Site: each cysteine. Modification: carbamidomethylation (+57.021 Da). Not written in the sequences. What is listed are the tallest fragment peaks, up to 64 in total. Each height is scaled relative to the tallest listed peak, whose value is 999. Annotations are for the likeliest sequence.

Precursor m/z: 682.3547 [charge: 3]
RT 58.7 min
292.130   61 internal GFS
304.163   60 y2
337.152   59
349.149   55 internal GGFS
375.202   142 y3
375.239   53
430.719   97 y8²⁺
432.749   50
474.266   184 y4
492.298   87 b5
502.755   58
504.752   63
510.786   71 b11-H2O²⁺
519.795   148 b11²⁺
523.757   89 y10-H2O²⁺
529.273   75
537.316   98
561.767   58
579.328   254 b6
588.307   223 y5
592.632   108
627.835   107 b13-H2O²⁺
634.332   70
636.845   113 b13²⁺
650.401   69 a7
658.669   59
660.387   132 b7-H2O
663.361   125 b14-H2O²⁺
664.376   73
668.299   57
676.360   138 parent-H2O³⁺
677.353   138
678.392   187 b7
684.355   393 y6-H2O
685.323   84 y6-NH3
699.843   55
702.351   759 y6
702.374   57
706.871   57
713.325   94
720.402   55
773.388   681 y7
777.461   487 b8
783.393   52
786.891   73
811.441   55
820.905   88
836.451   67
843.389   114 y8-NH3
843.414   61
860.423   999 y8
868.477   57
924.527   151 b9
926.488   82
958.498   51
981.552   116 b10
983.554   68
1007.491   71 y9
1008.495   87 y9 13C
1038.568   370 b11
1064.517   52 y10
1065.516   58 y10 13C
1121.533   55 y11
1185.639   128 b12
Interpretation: IGAIHSVVFGGFSANNVAER
Certainty: very high
Modifications: none | Calculated mass: 2044.0490 Da | Precursor error: -3.3 ppm | Explained intensity: 78% | Bond coverage: 14 of 19 | Precursor neutral mass: 2044.042 Da | Order not fixed by the main ion series: I1-H5, E19-R20

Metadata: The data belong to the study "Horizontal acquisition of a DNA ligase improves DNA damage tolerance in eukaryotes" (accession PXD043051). organism=Adineta vaga. Sample details: material: whole animal soluble protein extract. The peptides come from proteins digested with trypsin. Instrument = timsTOF Pro.